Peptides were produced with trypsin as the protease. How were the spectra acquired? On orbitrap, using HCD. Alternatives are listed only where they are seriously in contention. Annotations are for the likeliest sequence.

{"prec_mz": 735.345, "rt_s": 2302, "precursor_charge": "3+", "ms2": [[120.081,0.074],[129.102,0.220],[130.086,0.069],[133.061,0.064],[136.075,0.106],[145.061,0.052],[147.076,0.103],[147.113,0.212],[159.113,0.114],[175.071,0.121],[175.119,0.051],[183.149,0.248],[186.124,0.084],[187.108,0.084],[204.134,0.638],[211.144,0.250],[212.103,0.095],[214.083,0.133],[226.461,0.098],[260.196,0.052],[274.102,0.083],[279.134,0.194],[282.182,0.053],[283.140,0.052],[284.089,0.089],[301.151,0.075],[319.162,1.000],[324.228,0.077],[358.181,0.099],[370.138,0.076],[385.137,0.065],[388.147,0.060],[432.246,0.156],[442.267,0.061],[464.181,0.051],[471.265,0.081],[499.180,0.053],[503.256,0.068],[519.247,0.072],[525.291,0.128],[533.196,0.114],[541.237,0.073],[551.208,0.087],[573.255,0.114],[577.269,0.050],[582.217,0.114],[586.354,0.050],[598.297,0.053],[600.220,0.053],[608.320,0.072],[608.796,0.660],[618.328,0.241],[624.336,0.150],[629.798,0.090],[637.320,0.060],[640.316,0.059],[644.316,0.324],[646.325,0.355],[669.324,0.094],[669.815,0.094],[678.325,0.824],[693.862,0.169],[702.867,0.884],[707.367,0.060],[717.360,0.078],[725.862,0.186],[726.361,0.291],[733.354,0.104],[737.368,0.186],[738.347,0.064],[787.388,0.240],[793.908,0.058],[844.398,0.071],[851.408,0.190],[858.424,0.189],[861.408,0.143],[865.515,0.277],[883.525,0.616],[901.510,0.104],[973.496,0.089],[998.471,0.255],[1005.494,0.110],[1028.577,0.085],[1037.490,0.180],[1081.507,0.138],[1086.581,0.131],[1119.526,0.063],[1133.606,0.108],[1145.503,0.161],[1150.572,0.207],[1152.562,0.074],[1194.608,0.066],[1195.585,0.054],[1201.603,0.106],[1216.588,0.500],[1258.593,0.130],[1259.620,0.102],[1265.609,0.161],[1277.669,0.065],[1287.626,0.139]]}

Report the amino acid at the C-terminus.
Arginine [R].

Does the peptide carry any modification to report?
No, none.

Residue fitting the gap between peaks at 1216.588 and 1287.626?
Observed difference: 71.038. Matching residue: alanine (A). Residue mass: 71.037.

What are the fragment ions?
y1: 175.12
y5: 525.29
y6: 640.32
y7: 787.39
y8: 858.42
y9: 1005.49
y9(2+): 503.26
y10: 1119.53
y11: 1216.59
y11(2+): 608.80
y12: 1287.63
y12(2+): 644.32
y14(2+): 737.37
y15(2+): 793.91
b3-H2O: 284.09
b4-H2O: 385.14
b6-H2O: 499.18
b7-H2O: 600.22
a3: 274.10
internal-APN: 283.14
immonium F: 120.08

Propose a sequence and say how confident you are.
{"EGDTGGTISVAPNFAFDHAAAR": 0.90}

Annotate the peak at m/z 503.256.
m/z 503.256 represents y9(2+), namely the last 9 residues (FAFDHAAAR), charge 2+.

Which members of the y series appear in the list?
y1, y5, y6, y7, y8, y9, y10, y11, y12, y14 and y15.

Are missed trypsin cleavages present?
Zero.